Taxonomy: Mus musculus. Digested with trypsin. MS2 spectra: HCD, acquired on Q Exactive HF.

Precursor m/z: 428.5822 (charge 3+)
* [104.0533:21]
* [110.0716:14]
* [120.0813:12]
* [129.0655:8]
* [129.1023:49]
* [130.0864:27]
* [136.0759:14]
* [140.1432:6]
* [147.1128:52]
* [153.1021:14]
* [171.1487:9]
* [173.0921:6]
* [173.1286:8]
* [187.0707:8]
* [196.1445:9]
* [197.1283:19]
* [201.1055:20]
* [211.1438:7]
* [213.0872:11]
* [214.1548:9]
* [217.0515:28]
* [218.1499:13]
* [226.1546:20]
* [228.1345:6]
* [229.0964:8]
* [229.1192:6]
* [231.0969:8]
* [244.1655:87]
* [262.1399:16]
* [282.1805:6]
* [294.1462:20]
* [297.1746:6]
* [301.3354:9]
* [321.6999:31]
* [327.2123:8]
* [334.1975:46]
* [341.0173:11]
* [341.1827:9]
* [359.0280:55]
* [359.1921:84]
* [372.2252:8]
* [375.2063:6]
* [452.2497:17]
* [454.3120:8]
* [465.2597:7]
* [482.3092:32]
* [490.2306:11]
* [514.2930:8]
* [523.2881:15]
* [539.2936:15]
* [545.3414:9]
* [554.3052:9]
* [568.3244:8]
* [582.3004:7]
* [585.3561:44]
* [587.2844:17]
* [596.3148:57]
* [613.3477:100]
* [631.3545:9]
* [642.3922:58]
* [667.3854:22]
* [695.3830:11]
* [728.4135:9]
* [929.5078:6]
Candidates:
  QIIDATPERIK 99%
Mods: none
Bonds covered: 5 of 10
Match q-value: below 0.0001
Protein's organism: Mus musculus
Precursor neutral mass: 1282.725 Da
Residues the ladder does not order: Q1-I3, D4-A5, E8-I10
Assignments:
  129.1023 y(1)-18
  130.0864 y(1)-17
  147.1128 y(1)
  214.1548 a(2)
  321.6999 y(5)(2+)
  372.2252 y(6)(2+)
  452.2497 b(4)-18
  465.2597 y(8)(2+)
  523.2881 b(5)-18
  545.3414 y(4)
  642.3922 y(5)
  929.5078 y(8)